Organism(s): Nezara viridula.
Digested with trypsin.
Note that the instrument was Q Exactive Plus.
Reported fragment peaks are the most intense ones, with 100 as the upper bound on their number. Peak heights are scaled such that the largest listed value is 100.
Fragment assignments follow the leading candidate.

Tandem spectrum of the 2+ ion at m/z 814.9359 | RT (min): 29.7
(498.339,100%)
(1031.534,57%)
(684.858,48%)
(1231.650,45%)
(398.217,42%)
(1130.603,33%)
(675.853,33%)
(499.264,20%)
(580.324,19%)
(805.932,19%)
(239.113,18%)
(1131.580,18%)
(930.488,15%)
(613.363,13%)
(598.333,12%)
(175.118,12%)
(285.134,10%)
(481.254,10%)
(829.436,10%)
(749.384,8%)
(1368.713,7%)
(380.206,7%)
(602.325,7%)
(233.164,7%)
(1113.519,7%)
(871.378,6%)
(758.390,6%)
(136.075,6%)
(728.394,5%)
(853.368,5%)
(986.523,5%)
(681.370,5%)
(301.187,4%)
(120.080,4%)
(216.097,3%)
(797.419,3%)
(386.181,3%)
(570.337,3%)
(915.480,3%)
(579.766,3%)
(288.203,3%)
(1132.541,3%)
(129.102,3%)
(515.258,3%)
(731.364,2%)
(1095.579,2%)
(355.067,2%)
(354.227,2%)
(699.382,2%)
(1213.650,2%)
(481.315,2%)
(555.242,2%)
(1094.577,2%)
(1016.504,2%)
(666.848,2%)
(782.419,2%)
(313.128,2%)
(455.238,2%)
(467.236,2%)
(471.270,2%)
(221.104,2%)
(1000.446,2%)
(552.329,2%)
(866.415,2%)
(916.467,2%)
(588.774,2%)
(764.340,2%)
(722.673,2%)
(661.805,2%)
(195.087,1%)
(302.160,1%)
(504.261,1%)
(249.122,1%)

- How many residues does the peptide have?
  The peptide has 14 residues.

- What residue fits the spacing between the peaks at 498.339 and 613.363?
  Peak-to-peak difference 115.024; matches aspartate (D), residue mass 115.027.

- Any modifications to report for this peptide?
  No, there is none to report.

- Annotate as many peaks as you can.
  175.118 -> y1 +R; 288.203 -> y2 +I; 498.339 -> y4 +PI; 613.363 -> y5 +D; 728.394 -> y6 +D; 829.436 -> y7 +T; 930.488 -> y8 +T; 1031.534 -> y9 +T; 1130.603 -> y10 +V; 1231.650 -> y11 +T; 1368.713 -> y12 +H; 684.858 -> y12^2; 758.390 -> y13^2 +F; 398.217 -> b3 +IFH; 499.264 -> b4 +T; 598.333 -> b5 +V; 699.382 -> b6 +T; 1016.504 -> b9 +TTD; 481.315 -> y4-NH3; 1213.650 -> y11-H2O; 675.853 -> y12-H2O^2; 749.384 -> y13-H2O^2; 380.206 -> b3-H2O; 481.254 -> b4-H2O; 580.324 -> b5-H2O; 681.370 -> b6-H2O; 782.419 -> b7-H2O; 1113.519 -> b10-H2O; 233.164 -> a2; 471.270 -> a4; 570.337 -> a5; 805.932 -> precursor-H2O^2; 221.104 -> internal HT-H2O; 239.113 -> internal HT; 285.134 -> internal FH; 386.181 -> internal FHT; 120.080 -> imm F

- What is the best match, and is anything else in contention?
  {"IFHTVTTTDDPIIR": 0.99}